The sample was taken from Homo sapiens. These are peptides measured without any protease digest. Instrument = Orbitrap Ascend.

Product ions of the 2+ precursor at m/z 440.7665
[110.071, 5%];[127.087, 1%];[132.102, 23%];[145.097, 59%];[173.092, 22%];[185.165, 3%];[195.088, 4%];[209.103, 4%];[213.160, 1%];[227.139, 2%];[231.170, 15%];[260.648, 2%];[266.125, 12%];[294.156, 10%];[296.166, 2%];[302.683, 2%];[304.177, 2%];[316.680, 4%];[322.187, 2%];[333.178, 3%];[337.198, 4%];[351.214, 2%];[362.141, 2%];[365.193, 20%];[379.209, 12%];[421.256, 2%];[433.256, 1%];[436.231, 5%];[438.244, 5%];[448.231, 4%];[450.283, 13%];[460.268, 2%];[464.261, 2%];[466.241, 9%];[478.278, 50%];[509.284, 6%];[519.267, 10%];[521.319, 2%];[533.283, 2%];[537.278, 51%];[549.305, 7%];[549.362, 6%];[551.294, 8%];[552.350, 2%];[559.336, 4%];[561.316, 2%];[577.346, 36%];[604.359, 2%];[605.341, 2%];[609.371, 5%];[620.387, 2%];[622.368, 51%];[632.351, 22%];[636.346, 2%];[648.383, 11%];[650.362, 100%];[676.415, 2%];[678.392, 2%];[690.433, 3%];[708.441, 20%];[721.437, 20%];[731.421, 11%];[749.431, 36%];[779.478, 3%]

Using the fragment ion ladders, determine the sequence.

Precursor (2+) at m/z 440.7665: neutral mass 879.518 Da.

Reading the y ions from the C-terminus, with water plus a proton (19.018) as the start:
y1 132.102: +113.084 = L/I
y2 231.170: +99.068 = V
y ion 552.350: +321.180 = residues not identified by this step
y ion 609.371: +57.021 = G
y ion 708.441: +99.070 = V
y ion 779.478: +71.037 = A
Subtract the last y ion from the whole peptide (MH+): 101.05 = T

b series, reading in from the N-terminus, initial value a proton (1.007):
b2 173.092: +172.085 = a gap that may be A + T (this step gives no order)
b ion 466.241: +293.149 = a gap that may be H + R (this step gives no order)
b ion 537.278: +71.037 = A
b ion 650.362: +113.084 = L/I
b ion 749.431: +99.069 = V
What is left from the last b ion to MH+ less water: 113.08 = L/I

Across the two ladders, b 466.241 to the complement of y 552.350: 137.06 = H

Peptide match TAVGHALVL; calc. mass 879.518 Da. Caveat: nothing in these steps tells L from I.

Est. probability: 0.99
What each peak is:
* 110.071 = imm. H
* 132.102 = y1
* 145.097 = a2
* 173.092 = b2
* 195.088 = int(GH)
* 209.103 = int(HA)
* 213.160 = y2-H2O
* 231.170 = y2
* 266.125 = int(GHA)
* 294.156 = int(VGH)
* 316.680 = b7-H2O++
* 322.187 = int(HAL)
* 365.193 = int(AVGH)
* 379.209 = int(GHAL)
* 421.256 = int(HALV)
* 438.244 = a5
* 448.231 = b5-H2O
* 466.241 = b5
* 509.284 = a6
* 519.267 = b6-H2O
* 537.278 = b6
* 552.350 = y5
* 609.371 = y6
* 622.368 = a7
* 632.351 = b7-H2O
* 650.362 = b7
* 708.441 = y7
* 721.437 = a8
* 731.421 = b8-H2O
* 749.431 = b8
* 779.478 = y8